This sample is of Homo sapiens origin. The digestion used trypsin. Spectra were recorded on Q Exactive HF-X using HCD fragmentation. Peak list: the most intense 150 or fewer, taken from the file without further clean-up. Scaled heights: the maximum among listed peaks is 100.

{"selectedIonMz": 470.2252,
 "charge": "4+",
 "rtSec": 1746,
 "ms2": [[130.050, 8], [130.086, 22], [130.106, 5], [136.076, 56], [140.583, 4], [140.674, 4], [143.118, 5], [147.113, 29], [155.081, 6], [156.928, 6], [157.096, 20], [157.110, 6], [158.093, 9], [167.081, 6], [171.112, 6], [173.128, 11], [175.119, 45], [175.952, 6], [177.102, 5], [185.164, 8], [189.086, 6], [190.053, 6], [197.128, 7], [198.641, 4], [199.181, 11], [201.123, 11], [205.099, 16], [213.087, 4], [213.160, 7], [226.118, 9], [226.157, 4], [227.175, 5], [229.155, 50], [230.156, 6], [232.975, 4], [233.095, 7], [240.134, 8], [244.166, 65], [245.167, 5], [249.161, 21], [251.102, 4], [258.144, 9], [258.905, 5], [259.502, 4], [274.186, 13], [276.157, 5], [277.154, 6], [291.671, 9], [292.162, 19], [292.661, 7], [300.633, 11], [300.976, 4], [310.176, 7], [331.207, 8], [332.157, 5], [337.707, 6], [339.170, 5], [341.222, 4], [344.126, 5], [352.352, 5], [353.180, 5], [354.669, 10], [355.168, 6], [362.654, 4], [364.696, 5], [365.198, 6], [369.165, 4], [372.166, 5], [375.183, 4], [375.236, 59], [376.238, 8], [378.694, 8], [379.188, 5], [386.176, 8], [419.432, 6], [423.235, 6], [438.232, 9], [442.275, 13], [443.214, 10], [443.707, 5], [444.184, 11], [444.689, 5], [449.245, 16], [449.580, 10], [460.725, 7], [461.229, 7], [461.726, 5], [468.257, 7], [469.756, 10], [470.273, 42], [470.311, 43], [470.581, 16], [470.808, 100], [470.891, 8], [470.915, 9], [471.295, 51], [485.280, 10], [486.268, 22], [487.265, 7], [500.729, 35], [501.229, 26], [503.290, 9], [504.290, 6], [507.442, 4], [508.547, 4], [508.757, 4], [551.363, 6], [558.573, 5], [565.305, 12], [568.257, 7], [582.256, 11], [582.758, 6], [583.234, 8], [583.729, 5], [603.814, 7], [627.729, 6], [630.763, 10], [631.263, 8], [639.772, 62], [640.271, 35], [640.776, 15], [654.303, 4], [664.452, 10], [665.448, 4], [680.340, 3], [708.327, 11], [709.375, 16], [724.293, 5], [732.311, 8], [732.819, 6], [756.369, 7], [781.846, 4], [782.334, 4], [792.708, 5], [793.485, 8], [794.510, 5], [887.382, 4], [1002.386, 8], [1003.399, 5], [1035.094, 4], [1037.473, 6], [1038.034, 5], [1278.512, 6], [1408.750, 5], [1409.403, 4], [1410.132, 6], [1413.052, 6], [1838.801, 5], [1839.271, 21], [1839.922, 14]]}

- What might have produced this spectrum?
  LYARDHEDYDPQTVR, 0.99

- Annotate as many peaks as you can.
    639.772 b10++
  375.236 y3+
  136.076 Y immonium
  175.119 y1+
  640.271 b10++ iso1
  500.729 b8++
  501.229 b8++ iso1
  486.268 y4-NH3+
  249.161 a2+
  292.162 y5-NH3++
  640.776 b10++ iso2
  274.186 y2+
  582.256 b9++
  485.280 y4-H2O+
  630.763 b10-H2O++
  443.214 b7++
  503.290 y4+
  291.671 y5-H2O++
  158.093 y1-NH3+
  376.238 y3+ iso1
  378.694 b6++
  631.263 b10-H2O++ iso1
  487.265 b4-NH3+
  756.369 b6+
  157.110 y1-H2O+
  504.290 y4+ iso1
  582.758 b9++ iso1
  277.154 b2+